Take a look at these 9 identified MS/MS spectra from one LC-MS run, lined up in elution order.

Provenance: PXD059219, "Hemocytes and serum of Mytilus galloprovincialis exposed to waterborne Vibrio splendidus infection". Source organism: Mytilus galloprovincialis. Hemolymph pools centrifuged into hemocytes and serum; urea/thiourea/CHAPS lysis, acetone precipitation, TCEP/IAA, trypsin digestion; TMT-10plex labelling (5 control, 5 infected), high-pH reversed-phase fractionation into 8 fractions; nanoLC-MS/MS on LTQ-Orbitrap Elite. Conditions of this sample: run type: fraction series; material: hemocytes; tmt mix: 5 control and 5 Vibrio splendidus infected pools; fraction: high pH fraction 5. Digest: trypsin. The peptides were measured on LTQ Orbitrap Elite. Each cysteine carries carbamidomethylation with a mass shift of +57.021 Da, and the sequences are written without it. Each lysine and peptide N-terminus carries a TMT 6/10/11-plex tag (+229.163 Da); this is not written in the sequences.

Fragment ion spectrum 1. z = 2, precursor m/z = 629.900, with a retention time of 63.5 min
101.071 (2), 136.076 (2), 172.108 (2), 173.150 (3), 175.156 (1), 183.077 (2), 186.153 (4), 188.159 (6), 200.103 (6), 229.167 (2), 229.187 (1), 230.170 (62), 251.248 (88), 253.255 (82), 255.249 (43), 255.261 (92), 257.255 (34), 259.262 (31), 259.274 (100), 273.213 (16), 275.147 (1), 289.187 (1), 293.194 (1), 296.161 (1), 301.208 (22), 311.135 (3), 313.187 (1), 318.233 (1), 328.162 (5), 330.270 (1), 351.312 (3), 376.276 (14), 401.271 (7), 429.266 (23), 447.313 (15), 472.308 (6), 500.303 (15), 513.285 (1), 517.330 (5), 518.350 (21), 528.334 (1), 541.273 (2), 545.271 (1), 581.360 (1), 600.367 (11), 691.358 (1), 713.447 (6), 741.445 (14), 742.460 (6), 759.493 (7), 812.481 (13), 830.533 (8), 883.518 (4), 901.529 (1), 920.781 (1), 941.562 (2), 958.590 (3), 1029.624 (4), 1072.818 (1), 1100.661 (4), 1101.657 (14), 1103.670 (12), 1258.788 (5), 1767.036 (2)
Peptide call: AQAQIAAK
Match probability: 99%
Other candidates: none
Cleavages seen: 6 of 7
Assignments: whole tag = 230.170; b2 = 429.266; b1 = 301.208; y3 = 518.350; a1 = 273.213; b3 = 500.303; y2 = 447.313; y1 = 376.276; b5 = 741.445; b6 = 812.481; y6 = 830.533; y5 = 759.493; a2 = 401.271; a3 = 472.308; a5 = 713.447; y5-NH3 = 742.460; internal QAQ = 328.162; precursor = 1258.788; b7 = 883.518; y7 = 958.590; y7-NH3 = 941.562; imm Q = 101.071; internal AQI = 313.187

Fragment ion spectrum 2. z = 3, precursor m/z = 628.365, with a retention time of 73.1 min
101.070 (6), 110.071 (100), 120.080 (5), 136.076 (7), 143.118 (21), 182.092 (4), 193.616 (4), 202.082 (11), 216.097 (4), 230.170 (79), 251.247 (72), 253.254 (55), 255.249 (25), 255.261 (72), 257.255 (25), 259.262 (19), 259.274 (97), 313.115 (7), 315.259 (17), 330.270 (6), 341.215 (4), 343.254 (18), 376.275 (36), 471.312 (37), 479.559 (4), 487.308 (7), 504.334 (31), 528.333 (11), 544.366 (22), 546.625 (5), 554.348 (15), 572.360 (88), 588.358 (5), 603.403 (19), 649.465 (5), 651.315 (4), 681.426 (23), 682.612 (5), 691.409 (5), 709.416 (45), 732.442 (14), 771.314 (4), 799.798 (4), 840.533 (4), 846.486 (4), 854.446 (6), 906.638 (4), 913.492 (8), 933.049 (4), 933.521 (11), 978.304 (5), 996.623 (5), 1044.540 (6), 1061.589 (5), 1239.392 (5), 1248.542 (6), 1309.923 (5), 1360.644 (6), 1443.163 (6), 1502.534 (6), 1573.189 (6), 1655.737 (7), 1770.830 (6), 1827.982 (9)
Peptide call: IQTHLQSNEVQK
Match probability: 99%
Other candidates: none
Cleavages seen: 10 of 11
Assignments: imm H = 110.071; b3 = 572.360; whole tag = 230.170; b4 = 709.416; b2 = 471.312; y1 = 376.275; y2 = 504.334; a4 = 681.426; a3 = 544.366; y3 = 603.403; b1 = 343.254; a1 = 315.259; b3-H2O = 554.348; y4 = 732.442; internal SN = 202.082; y6 = 933.521; y2-NH3 = 487.308; imm Q = 101.070; b4-H2O = 691.409; internal QS = 216.097; y5 = 846.486

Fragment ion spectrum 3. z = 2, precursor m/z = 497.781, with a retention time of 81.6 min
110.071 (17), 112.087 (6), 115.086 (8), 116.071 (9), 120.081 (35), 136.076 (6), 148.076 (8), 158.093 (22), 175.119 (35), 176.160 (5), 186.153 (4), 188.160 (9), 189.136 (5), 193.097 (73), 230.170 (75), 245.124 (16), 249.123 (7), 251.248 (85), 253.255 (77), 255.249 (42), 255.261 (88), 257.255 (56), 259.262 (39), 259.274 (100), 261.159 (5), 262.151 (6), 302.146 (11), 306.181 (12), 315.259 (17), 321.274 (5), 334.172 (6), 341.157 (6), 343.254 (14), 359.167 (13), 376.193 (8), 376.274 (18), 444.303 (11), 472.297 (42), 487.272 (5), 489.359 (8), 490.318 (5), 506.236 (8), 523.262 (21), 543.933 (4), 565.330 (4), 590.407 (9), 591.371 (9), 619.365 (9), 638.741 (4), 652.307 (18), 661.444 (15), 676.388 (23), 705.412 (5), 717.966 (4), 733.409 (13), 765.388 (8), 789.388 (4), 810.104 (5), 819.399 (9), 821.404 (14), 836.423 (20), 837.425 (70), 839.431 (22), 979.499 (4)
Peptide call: LEFGGSR
Match probability: 99%
Other candidates: none
Cleavages seen: 6 of 6
Assignments: whole tag = 230.170; b2 = 472.297; y1 = 175.119; imm F = 120.081; b4 = 676.388; y1-NH3 = 158.093; y5 = 523.262; y6 = 652.307; a1 = 315.259; y2-NH3 = 245.124; b1 = 343.254; y4-NH3 = 359.167; b5 = 733.409; y3-NH3 = 302.146; a2 = 444.303; b3 = 619.365; a3 = 591.371; y5-NH3 = 506.236; y4 = 376.193; imm R-NH3 = 112.087; y2 = 262.151; a5 = 705.412

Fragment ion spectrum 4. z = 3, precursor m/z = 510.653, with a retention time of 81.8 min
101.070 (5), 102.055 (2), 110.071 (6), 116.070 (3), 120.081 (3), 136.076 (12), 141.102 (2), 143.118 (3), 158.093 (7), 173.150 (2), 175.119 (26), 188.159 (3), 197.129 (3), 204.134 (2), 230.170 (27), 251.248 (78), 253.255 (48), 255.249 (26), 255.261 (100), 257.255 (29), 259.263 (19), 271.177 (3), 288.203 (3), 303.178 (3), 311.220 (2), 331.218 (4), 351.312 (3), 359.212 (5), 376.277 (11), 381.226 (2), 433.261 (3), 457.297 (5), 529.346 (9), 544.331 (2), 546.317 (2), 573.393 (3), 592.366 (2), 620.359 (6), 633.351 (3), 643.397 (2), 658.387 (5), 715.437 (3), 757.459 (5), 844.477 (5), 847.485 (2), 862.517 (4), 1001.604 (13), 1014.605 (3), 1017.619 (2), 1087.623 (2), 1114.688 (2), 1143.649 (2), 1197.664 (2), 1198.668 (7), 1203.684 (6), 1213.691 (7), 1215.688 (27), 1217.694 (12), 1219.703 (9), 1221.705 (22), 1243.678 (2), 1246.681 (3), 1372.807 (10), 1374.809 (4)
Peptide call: EGKVELQIR
Match probability: 90%
Other candidates: none
Cleavages seen: 7 of 8
Assignments: whole tag = 230.170; y1 = 175.119; b5 = 1001.604; y4 = 529.346; y1-NH3 = 158.093; imm Q = 101.070; b1 = 359.212; y6 = 757.459; y5 = 658.387; a1 = 331.218; y2-NH3 = 271.177; y2 = 288.203; b6 = 1114.688; imm E = 102.055

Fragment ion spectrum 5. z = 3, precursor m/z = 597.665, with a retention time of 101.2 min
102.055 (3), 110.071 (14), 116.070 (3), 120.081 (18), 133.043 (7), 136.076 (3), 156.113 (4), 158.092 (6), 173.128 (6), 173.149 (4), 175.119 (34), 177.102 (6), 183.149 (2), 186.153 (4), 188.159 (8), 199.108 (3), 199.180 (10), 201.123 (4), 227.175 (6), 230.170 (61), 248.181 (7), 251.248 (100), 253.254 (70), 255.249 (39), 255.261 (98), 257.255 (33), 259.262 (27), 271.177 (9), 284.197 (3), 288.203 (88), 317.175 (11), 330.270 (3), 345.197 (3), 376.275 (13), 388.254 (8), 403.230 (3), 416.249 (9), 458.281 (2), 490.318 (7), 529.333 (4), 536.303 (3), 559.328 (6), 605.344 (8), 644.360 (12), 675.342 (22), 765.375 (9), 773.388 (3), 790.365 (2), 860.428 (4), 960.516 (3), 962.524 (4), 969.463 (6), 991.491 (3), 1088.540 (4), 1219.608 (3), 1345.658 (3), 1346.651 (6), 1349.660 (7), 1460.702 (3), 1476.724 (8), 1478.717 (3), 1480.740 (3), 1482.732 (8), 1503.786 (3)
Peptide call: WLDKDGNTDLR
Match probability: 99%
Other candidates: none
Cleavages seen: 8 of 10
Assignments: y2 = 288.203; whole tag = 230.170; y1 = 175.119; y6 = 675.342; b3 = 644.360; y2-NH3 = 271.177; b1 = 416.249; a1 = 388.254; y1-NH3 = 158.092; b2 = 529.333; y3 = 403.230; b9 = 1503.786; y7 = 790.365

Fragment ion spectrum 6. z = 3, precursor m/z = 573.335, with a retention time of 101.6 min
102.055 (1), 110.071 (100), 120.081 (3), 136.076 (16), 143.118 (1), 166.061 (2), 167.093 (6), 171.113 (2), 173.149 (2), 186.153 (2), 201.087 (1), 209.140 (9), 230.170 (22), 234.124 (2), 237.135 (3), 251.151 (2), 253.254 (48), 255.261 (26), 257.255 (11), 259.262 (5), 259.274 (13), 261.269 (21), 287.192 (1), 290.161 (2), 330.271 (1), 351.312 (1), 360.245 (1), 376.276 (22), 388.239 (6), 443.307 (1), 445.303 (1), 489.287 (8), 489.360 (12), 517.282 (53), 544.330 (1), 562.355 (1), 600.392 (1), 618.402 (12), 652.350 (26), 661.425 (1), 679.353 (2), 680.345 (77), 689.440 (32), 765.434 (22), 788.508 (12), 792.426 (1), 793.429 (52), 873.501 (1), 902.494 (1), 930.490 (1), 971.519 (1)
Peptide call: GTEYLHVAEIK
Match probability: 99%
Other candidates: none
Cleavages seen: 10 of 10
Assignments: imm H = 110.071; b4 = 680.345; b3 = 517.282; b5 = 793.429; y4 = 689.440; a4 = 652.350; whole tag = 230.170; a5 = 765.434; y1 = 376.276; imm Y = 136.076; y5 = 788.508; y3 = 618.402; y2 = 489.360; internal HV-CO = 209.140; a3 = 489.287; b2 = 388.239; internal HV = 237.135; internal LH = 251.151; internal VA = 171.113; a2 = 360.245; b1 = 287.192; b6 = 930.490; internal AE = 201.087; internal VA-CO = 143.118; a6 = 902.494; imm E = 102.055; y3-H2O = 600.392

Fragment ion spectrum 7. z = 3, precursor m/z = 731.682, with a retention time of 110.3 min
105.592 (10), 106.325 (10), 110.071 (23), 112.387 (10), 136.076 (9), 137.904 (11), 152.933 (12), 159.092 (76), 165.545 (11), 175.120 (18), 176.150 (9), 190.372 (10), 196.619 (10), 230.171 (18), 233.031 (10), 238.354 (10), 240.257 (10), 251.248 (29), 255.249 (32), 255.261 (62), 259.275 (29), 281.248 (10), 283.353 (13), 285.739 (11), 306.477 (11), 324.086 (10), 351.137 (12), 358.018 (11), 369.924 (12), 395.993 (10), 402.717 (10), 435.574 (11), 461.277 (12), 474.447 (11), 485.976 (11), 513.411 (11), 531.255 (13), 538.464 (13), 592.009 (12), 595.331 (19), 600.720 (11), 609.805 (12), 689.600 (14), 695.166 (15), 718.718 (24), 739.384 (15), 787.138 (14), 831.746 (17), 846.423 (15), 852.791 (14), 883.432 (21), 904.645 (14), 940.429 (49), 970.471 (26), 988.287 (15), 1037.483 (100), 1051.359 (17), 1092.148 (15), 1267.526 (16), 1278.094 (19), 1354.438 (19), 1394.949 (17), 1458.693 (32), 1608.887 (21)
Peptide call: TTYSGSGSWPSGNYCIAR
Match probability: 90%
Other candidates: none
Cleavages seen: 7 of 17
Assignments: y9 = 1037.483; imm W = 159.092; y8 = 940.429; b8 = 970.471; b7 = 883.432; b3 = 595.331; y1 = 175.120; whole tag = 230.171; b5 = 739.384; imm Y = 136.076

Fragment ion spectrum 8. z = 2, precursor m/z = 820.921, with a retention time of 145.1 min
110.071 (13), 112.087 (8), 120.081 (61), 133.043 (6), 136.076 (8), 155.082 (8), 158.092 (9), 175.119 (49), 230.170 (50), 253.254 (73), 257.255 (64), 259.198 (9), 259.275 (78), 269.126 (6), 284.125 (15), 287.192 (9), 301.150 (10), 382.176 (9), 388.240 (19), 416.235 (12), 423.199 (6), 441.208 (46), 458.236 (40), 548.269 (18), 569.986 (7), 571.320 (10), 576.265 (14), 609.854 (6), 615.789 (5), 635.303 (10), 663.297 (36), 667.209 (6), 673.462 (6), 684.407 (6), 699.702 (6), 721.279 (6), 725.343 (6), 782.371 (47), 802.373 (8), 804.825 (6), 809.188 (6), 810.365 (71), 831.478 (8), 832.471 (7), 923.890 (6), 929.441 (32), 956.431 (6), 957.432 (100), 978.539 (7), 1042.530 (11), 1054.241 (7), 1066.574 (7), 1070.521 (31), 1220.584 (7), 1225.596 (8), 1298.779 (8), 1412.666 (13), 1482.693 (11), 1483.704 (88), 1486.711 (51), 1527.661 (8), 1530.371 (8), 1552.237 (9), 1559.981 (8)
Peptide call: GECSFFLLPGER
Match probability: 99%
Other candidates: none
Cleavages seen: 9 of 11
Assignments: b6 = 957.432; b5 = 810.365; imm F = 120.081; whole tag = 230.170; y1 = 175.119; a5 = 782.371; y4-NH3 = 441.208; y4 = 458.236; b4 = 663.297; a6 = 929.441; b7 = 1070.521; a2 = 388.240; a3 = 548.269; internal PGE = 284.125; b3 = 576.265; b2 = 416.235; a7 = 1042.530; a4 = 635.303; y5 = 571.320; y1-NH3 = 158.092; a1 = 259.198; b1 = 287.192; internal SFF = 382.176; internal PG = 155.082; imm R-NH3 = 112.087; y10 = 1225.596; y7 = 831.478; y8 = 978.539; imm C(cam) = 133.043; y6 = 684.407

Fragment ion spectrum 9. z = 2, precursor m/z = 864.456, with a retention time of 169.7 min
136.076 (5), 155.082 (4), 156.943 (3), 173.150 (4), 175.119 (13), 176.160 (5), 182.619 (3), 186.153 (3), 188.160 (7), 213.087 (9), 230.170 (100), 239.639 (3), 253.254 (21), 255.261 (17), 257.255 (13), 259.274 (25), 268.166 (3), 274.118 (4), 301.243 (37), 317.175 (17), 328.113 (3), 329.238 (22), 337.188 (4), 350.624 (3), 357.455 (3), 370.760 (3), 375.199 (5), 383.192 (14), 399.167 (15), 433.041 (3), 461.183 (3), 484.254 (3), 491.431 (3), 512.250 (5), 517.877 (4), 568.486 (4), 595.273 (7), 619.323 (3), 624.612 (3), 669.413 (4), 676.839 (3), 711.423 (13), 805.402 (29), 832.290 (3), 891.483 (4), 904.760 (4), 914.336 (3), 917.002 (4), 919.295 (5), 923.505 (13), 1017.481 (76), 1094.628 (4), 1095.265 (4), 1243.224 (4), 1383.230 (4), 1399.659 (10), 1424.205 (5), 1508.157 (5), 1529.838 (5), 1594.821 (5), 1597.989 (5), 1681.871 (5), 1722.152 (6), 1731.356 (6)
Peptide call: VPGLDPDWLMAER
Match probability: 98%
Other candidates: none
Cleavages seen: 6 of 12
Assignments: whole tag = 230.170; y8 = 1017.481; a1 = 301.243; y6 = 805.402; b1 = 329.238; internal PDW = 399.167; internal PGLD = 383.192; b7 = 923.505; b5 = 711.423; y1 = 175.119; y12 = 1399.659; internal PGLDPD = 595.273; internal PDWL = 512.250; y3 = 375.199; internal DPD = 328.113; internal PGL = 268.166; y5 = 619.323